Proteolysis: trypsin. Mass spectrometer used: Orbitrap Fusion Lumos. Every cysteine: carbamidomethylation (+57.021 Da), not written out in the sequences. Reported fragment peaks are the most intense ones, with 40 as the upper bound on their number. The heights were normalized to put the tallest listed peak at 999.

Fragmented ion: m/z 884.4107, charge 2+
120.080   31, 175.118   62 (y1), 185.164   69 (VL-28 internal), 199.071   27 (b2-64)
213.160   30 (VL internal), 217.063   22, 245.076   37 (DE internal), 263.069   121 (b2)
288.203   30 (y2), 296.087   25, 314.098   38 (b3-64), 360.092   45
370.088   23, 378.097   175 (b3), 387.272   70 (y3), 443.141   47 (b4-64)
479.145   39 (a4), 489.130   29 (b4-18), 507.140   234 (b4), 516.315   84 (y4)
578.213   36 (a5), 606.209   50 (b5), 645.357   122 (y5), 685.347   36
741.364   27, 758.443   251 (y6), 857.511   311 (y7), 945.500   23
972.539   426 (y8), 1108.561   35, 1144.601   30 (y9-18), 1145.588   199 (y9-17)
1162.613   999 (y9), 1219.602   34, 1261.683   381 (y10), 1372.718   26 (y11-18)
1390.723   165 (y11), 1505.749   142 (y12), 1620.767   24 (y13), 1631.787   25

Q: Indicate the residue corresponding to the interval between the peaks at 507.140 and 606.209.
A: They sit 99.069 apart, and that matches valine (V) (residue mass 99.068).

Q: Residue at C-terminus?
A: Arginine, R.

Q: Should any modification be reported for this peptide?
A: The answer is yes: oxidation on M1 and oxidation to kynurenine on W6.

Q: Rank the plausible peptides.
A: M[+15.9949]DDEVW[+3.9949]DVLEEVIR
How sure: high
Not ruled out: none

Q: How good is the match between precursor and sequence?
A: m/z (calc) = 884.4089; error = +2.0 ppm.

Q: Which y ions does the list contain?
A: y1, y2, y3, y4, y5, y6, y7, y8, y9, y10, y11, y12 and y13.

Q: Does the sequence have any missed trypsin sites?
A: No missed sites.